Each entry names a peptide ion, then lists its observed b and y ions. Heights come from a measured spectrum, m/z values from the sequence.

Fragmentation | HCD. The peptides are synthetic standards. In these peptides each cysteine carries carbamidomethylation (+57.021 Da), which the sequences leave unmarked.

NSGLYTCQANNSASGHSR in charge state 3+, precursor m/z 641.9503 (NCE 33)
175.119: 130 <y1>; 200.109: 34 <y3^2>; 202.082: 999 <b2>; 259.104: 601 <b3>; 262.151: 209 <y2>; 272.135: 47 <y5^2>
307.654: 41 <y6^2>; 351.170: 23 <y7^2>; 372.188: 161 <b4>; 399.210: 128 <y3>; 408.191: 40 <y8^2>; 456.231: 281 <y4>
465.213: 25 <y9^2>; 500.731: 59 <y10^2>; 535.251: 30 <b5>; 543.263: 553 <y5>; 564.761: 53 <y11^2>; 614.300: 472 <y6>
644.776: 260 <y12^2>; 695.300: 247 <y13^2>; 701.333: 461 <y7>; 776.831: 196 <y14^2>; 815.375: 413 <y8>; 861.884: 72 <y16^2>
905.400: 25 <y17^2>; 929.418: 613 <y9>; 1000.456: 567 <y10>; 1128.514: 265 <y11>; 1288.545: 148 <y12>; 1389.592: 74 <y13>

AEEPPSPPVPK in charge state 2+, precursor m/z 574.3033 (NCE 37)
147.113: 88 <y1>; 201.087: 753 <b2>; 244.166: 698 <y2>; 269.173: 48 <y5^2>; 312.689: 5 <y6^2>; 330.130: 50 <b3>
343.234: 18 <y3>; 361.216: 302 <y7^2>; 409.742: 566 <y8^2>; 427.182: 6 <b4>; 440.287: 79 <y4>; 537.340: 999 <y5>
611.267: 7 <b6>; 624.372: 192 <y6>; 721.424: 571 <y7>; 818.477: 618 <y8>; 904.441: 6 <b9>; 947.520: 27 <y9>

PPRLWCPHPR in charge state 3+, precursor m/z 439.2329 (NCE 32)
175.119: 130 <y1>; 176.111: 3 <b3^2>; 195.113: 12 <b2>; 205.119: 19 <y3^2>; 232.653: 3 <b4^2>; 253.645: 45 <y4^2>
272.172: 236 <y2>; 325.692: 15 <b5^2>; 333.661: 4 <y5^2>; 351.214: 16 <b3>; 405.708: 54 <b6^2>; 409.231: 68 <y3>
454.234: 10 <b7^2>; 464.298: 16 <b4>; 483.242: 6 <y7^2>; 506.283: 291 <y4>; 522.763: 12 <b8^2>; 561.293: 43 <y8^2>
609.819: 999 <y9^2>; 650.377: 33 <b5>; 666.314: 43 <y5>; 810.408: 9 <b6>; 852.393: 24 <y6>; 965.477: 38 <y7>
1044.520: 4 <b8>

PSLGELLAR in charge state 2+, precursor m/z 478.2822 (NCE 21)
175.119: 27 <y1>; 185.092: 574 <b2>; 246.156: 106 <y2>; 298.176: 194 <b3>; 355.198: 100 <b4>; 359.240: 104 <y3>
386.240: 39 <y7^2>; 429.756: 21 <y8^2>; 472.324: 231 <y4>; 484.240: 119 <b5>; 597.324: 65 <b6>; 601.367: 143 <y5>
658.388: 999 <y6>; 710.408: 37 <b7>; 771.472: 983 <y7>; 781.445: 30 <b8>; 858.504: 777 <y8>

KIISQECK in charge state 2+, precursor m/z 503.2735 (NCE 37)
147.113: 212 <y1>; 307.143: 648 <y2>; 355.270: 63 <b3>; 436.186: 197 <y3>; 651.277: 554 <y5>; 764.361: 999 <y6>
877.445: 326 <y7>

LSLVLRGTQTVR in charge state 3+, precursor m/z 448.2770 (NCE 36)
175.119: 389 <y1>; 201.123: 259 <b2>; 274.187: 14 <y2>; 375.235: 47 <y3>; 409.236: 40 <y7^2>; 465.778: 243 <y8^2>
503.294: 19 <y4>; 515.312: 441 <y9^2>; 571.854: 611 <y10^2>; 604.341: 38 <y5>; 615.370: 999 <y11^2>; 661.363: 252 <y6>
968.589: 16 <b9>

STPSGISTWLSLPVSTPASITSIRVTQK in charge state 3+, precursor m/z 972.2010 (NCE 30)
147.113: 63 <y1>; 189.087: 117 <b2>; 430.193: 53 <b5>; 543.277: 143 <b6>; 650.883: 366 <y12^2>; 701.407: 117 <y13^2>
744.923: 115 <y14^2>; 831.505: 50 <y7>; 842.983: 999 <y16^2>; 899.525: 241 <y17^2>; 917.436: 63 <b9>; 932.552: 205 <y8>
943.041: 555 <y18^2>; 999.583: 377 <y19^2>; 1092.623: 269 <y20^2>; 1132.668: 97 <y10>; 1143.147: 160 <y21^2>; 1186.663: 378 <y22^2>
1300.758: 375 <y12>; 1363.758: 159 <y26^2>; 1401.806: 70 <y13>; 1488.838: 104 <y14>; 1684.959: 193 <y16>

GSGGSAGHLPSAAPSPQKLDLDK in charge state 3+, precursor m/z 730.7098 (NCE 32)
145.061: 163 <b2>; 147.113: 458 <y1>; 202.082: 67 <b3>; 259.104: 72 <b4>; 262.140: 245 <y2>; 375.224: 350 <y3>
478.774: 999 <y8^2>; 490.233: 276 <b12^2>; 490.251: 276 <y4>; 522.290: 80 <y9^2>; 525.752: 107 <b13^2>; 570.817: 606 <y10^2>
603.335: 241 <y5>; 606.335: 246 <y11^2>; 611.253: 382 <b8>; 724.337: 859 <b9>; 733.896: 280 <y14^2>; 794.397: 66 <b18^2>
821.390: 77 <b10>; 858.968: 83 <y16^2>; 887.478: 96 <y17^2>; 908.453: 392 <b20^2>; 956.541: 885 <y8>; 979.459: 357 <b12>
1022.508: 146 <b22^2>; 1023.534: 203 <y21^2>; 1043.573: 241 <y9>; 1050.496: 719 <b13>; 1140.626: 700 <y10>; 1234.581: 97 <b15>
1466.785: 229 <y14>